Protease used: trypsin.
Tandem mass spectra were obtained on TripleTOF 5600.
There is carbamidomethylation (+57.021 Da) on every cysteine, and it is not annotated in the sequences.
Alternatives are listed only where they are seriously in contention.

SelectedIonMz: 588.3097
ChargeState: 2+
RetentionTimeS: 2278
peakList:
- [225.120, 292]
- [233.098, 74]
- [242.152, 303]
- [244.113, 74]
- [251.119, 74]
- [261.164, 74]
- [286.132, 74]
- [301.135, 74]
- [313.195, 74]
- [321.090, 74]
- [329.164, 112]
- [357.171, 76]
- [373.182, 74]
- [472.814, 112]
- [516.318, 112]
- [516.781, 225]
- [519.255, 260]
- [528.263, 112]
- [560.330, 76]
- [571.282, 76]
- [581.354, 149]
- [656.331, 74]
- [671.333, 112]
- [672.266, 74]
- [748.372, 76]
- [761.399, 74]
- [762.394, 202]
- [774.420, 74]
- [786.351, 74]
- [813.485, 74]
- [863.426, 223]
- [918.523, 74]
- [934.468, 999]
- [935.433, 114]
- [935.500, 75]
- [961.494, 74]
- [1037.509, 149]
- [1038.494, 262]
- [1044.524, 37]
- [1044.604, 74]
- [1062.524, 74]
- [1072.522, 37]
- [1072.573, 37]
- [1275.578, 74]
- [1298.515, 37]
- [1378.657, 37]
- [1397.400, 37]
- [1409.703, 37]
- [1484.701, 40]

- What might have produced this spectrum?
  {"LQATMDAALNK": "confident"}

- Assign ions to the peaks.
  934.468 y(9) | 242.152 b(2) | 225.120 b(2)-NH3 | 863.426 y(8) | 762.394 y(7) | 516.318 y(5) | 373.182 y(7)-NH3(2+) | 1062.524 y(10) | 1044.524 y(10)-H2O

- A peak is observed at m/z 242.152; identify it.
  m/z 242.152 represents b(2), namely the first 2 residues (LQ), charge 1+.

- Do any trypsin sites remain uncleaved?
  It has none.

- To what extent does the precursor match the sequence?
  The mass error is +2.8 ppm, as the calculated m/z is 588.3081.